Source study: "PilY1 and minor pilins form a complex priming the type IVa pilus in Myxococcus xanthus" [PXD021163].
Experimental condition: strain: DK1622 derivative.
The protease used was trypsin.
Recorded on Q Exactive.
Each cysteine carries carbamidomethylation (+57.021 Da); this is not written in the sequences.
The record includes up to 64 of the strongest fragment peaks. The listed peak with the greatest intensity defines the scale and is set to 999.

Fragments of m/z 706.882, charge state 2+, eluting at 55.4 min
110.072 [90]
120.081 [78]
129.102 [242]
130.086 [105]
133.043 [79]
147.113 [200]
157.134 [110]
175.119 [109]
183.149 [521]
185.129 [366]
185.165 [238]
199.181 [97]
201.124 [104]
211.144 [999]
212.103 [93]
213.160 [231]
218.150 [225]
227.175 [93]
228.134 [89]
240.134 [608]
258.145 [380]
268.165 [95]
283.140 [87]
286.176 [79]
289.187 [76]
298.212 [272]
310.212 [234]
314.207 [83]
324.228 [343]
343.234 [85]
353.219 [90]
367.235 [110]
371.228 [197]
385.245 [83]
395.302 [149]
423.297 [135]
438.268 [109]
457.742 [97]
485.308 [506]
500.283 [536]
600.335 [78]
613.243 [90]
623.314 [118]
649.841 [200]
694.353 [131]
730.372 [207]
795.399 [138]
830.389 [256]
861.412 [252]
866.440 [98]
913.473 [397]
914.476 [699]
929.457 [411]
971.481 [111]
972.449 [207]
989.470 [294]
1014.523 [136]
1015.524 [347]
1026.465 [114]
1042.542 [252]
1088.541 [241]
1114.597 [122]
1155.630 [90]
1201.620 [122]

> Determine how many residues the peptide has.
Peptide length = 14 residues.

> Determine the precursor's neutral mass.
Applying (m/z − 1.00728) × 2 yields 1411.749 Da.

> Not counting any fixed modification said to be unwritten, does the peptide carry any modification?
Modifications to report: none.

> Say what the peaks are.
129.102 = y1-H2O, 130.086 = y1-NH3, 147.113 = y1, 201.124 = y2-NH3, 218.150 = y2, 240.134 = b3-H2O, 258.145 = b3, 268.165 = internal-PAV, 314.207 = internal-TVL, 343.234 = a4, 353.219 = b4-H2O, 371.228 = b4, 485.308 = y5, 600.335 = y6, 830.389 = y8, 929.457 = y9, 1042.542 = y10, 1155.630 = y11

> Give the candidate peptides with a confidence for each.
GTVLLVDDDPAVAK
Confidence: 0.98
Likely interfering peptide: LPLVQMTEPNAAK (2+, m/z 706.38): 211.144 = b2, 289.187 = y3, 324.228 = b3, 423.297 = b4, 500.283 = y5, 730.372 = y7, 861.412 = y8, 989.470 = y9, 1088.541 = y10, 1201.620 = y11